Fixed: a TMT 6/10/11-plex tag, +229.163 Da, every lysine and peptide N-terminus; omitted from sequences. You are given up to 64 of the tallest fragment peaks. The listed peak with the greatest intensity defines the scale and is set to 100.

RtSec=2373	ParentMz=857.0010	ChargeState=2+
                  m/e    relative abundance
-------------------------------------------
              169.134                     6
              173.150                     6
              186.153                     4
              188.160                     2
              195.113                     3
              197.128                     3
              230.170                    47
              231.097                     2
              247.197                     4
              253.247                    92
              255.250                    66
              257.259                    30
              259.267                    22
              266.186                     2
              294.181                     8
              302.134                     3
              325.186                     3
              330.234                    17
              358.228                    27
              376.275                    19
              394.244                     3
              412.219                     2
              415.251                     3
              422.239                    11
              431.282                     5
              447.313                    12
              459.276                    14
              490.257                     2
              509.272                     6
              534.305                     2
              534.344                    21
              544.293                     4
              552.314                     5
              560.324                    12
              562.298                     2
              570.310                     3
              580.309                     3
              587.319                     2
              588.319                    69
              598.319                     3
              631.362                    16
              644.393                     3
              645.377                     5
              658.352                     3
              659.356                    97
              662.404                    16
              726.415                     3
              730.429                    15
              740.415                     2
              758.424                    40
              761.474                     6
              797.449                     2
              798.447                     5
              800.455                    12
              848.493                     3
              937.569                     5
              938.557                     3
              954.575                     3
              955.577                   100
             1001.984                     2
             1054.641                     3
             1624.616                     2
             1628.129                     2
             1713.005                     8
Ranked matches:
  QTEAVPPVQSAK [0.99]
Modified residues: only the fixed ones; Molecular formula: C70[13C]8H131N17[15N]2O23; Precursor mass error: +0.0 ppm; Bonds covered: 10 of 11; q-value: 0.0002; From protein: Elongation factor 1-gamma (KIW84_040009, A0A9D4X517); Species: Pisum sativum; Measured neutral mass: 1711.987 Da
Fragment ions: y7 (955.577), b4 (659.356), b3 (588.319), whole tag (230.170), b5 (758.424), b1 (358.228), y3 (534.344), y1 (376.275), a1 (330.234), y4 (662.404), a4 (631.362), a5 (730.429), b2 (459.276), y2 (447.313), a3 (560.324), int(PPVQ) (422.239), int(VPP) (294.181), int(PPVQS) (509.272), y5 (761.474), int(VP-CO) (169.134), a2 (431.282), y4-NH3 (645.377), y7-H2O (937.569), int(PPVQSA) (580.309), int(TEA) (302.134), b3-H2O (570.310), y7-NH3 (938.557), y4-H2O (644.393), y8 (1054.641), precursor-NH3++ (848.493), int(VP) (197.128), int(PP) (195.113), int(PVQ) (325.186), int(TE) (231.097), int(PVQS) (412.219), b5-H2O (740.415)

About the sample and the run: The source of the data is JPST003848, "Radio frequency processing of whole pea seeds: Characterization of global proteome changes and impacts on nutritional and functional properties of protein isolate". This one is from Lathyrus oleraceus subsp. oleraceus. Protein isolate from pea seeds, TMT labelling, fractionation into 8 fractions per plex, LC-MS/MS on Q Exactive. The sample: material: seed protein isolate. The proteins underwent trypsin digestion. Note that the instrument was Q Exactive.